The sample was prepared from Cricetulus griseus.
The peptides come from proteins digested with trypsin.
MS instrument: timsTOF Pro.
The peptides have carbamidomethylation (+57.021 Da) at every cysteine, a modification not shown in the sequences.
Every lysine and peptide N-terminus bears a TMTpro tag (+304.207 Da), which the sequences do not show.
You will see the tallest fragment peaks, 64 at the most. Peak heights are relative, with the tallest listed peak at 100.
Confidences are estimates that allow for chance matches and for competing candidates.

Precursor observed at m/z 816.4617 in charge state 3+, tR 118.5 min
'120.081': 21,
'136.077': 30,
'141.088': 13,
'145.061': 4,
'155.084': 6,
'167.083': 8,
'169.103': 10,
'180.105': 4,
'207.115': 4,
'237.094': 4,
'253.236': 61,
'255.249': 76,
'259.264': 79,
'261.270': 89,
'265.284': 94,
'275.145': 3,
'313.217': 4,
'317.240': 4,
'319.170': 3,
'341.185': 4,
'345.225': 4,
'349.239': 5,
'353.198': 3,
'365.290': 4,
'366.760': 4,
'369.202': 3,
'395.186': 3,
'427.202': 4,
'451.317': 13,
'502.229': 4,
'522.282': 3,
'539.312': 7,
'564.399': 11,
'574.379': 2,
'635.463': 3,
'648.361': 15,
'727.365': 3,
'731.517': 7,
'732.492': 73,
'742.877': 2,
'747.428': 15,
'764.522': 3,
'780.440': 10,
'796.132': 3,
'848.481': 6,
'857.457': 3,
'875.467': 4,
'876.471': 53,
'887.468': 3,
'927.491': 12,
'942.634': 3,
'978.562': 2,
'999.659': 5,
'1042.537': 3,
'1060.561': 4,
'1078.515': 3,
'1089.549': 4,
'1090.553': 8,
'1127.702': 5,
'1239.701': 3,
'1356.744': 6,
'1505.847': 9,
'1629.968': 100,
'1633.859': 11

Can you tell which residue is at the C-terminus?
Residue: lysine (K).

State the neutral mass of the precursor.
With 1.00728 as the proton mass, (m/z − 1.00728) × 3 = 2446.363 Da.

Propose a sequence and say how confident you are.
SQAGVEPSIM(ox)GAGPIPAIK
Reliability: 0.99

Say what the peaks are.
451.317: y(1) | 502.229: int(PSIM(ox)G) | 564.399: y(2) | 648.361: b(4) | 732.492: y(4) | 747.428: b(5) | 848.481: a(6) | 876.471: b(6) | 942.634: y(6) | 999.659: y(7) | 1042.537: b(8)-18 | 1060.561: b(8) | 1127.702: y(9)